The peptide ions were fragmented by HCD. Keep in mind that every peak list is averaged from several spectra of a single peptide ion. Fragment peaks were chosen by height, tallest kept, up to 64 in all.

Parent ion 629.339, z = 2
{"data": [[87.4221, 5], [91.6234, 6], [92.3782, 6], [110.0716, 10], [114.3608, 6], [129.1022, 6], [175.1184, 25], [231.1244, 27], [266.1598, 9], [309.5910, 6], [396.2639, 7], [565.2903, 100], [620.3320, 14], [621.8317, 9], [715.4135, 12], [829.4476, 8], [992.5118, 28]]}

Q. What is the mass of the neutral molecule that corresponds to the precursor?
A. 1256.663 Da = 2 × (m/z − 1.00728).

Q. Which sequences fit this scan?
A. KHYNPSLKDR
Estimated confidence: very strong

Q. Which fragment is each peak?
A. immonium H 110.07 | y1 175.12 | b2 266.16 | y9++ 565.29 | prec-H2O++ 620.33 | y6 715.41 | y7 829.45 | y8 992.51